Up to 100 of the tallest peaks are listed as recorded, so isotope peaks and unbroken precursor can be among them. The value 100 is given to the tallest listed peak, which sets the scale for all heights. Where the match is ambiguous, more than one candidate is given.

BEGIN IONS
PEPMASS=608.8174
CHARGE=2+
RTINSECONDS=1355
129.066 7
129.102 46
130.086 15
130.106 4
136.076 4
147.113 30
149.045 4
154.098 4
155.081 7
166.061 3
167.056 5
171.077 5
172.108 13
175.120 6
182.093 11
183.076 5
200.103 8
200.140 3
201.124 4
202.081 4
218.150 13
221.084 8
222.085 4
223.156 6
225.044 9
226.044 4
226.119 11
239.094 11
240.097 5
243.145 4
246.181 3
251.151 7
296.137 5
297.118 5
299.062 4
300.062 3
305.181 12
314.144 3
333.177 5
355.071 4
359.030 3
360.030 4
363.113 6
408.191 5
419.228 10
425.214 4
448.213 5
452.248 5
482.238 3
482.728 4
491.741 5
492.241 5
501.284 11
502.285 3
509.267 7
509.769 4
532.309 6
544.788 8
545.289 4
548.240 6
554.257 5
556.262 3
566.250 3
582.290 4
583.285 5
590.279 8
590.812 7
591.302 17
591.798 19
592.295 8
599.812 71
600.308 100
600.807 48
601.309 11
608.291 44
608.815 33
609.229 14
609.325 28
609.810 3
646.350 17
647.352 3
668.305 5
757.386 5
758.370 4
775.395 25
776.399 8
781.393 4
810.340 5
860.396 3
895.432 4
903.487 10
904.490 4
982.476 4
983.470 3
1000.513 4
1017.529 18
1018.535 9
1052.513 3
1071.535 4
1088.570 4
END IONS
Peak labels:
- 129.102: y1-H2O
- 130.086: y1-NH3
- 130.106: y1-H2O isotope
- 147.113: y1
- 172.108: a2
- 182.093: b2-H2O
- 183.076: b2-NH3
- 200.103: b2
- 200.140: y2-H2O
- 201.124: y2-NH3
- 202.081: int. NS
- 218.150: y2
- 243.145: int. NK
- 296.137: b3-H2O
- 297.118: b3-NH3
- 305.181: y3
- 314.144: b3
- 419.228: y4
- 425.214: b4-NH3
- 448.213: b8-NH3^2
- 452.248: y8^2
- 509.267: y9^2
- 509.769: y9^2 isotope
- 532.309: y5
- 544.788: y10^2
- 545.289: y10^2 isotope
- 554.257: b5-NH3
- 599.812: precursor-H2O^2
- 600.308: precursor-NH3^2
- 600.807: precursor-NH3^2 isotope
- 601.309: precursor-NH3^2 2nd isotope
- 608.815: precursor^2
- 646.350: y6
- 647.352: y6 isotope
- 668.305: b6-NH3
- 757.386: y7-H2O
- 758.370: y7-NH3
- 775.395: y7
- 776.399: y7 isotope
- 895.432: b8-NH3
- 903.487: y8
- 904.490: y8 isotope
- 1000.513: y9-NH3
- 1017.529: y9
- 1018.535: y9 isotope
- 1052.513: b10-H2O
- 1071.535: y10-NH3
- 1088.570: y10
ID: QANKENLNSAK
Conf.: secure, 99%
PTMs: none | Monoisotopic mass: 1215.6208 Da | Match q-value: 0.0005 | From protein: Inter-alpha-trypsin inhibitor heavy chain 3b, tandem duplicate 1 (LOC127372346, A0A8P4KPX1) | Position in protein: 322-332 | Protein's organism: Dicentrarchus labrax

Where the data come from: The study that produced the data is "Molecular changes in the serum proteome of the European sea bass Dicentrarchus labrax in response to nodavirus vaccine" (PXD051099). Sample: Dicentrarchus labrax. Conditions of this sample: material: blood serum. Protease: trypsin. Instrument: Orbitrap Exploris 480.